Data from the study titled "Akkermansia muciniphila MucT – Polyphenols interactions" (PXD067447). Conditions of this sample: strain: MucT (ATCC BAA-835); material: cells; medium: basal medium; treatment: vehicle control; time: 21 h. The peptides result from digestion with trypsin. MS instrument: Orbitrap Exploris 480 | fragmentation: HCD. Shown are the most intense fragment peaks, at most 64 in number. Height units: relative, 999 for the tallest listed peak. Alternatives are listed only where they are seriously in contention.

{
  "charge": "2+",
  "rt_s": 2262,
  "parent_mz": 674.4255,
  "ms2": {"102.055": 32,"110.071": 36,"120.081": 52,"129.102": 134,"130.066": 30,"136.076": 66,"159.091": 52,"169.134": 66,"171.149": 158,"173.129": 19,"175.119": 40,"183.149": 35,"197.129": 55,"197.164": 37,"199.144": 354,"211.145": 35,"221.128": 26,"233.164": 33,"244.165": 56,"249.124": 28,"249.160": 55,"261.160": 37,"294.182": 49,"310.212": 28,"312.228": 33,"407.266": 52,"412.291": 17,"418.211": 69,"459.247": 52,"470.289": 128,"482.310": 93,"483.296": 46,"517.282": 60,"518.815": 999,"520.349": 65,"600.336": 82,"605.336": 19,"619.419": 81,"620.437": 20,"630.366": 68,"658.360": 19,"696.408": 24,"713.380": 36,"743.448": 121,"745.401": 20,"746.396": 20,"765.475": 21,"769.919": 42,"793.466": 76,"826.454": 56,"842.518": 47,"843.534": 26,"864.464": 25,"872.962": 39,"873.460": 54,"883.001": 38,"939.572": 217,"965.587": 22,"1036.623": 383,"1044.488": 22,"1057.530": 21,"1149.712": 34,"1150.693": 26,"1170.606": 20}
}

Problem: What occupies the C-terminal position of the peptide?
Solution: Lysine [K].

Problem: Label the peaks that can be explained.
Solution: 244.17: y2 +PK, 418.21: y3 +C[+71.0371], 517.28: y4 +V, 630.37: y5 +I, 743.45: y6 +L, 842.52: y7 +V, 939.57: y8 +P, 470.29: y8^2+, 1036.62: y9 +P, 518.82: y9^2+, 1149.71: y10 +I, 199.14: b2 +VV, 312.23: b3 +I, 129.10: y1-18, 171.15: a2, 169.13: internal PV-28, 183.15: internal IP-28, 197.13: internal PV, 211.15: internal IP, 294.18: internal PPV, 310.21: internal VIP, 407.27: internal VIPP, 520.35: internal PPVLI, 619.42: internal PPVLIV, 696.41: internal PVLIVC[+71.0371]

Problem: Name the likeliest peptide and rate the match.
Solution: VVIPPVLIVC[+71.0371]PK
Certainty: good

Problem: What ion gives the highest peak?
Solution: The peak at m/z 518.815 belongs to y9^2+, i.e. the last 9 residues (PPVLIVCPK), charge 2+.

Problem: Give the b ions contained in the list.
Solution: b2 and b3.

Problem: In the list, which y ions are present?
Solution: y2, y3, y4, y5, y6, y7, y8, y9 and y10.

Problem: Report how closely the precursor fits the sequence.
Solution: From the calculated m/z, 674.4253, an error of +0.4 ppm follows.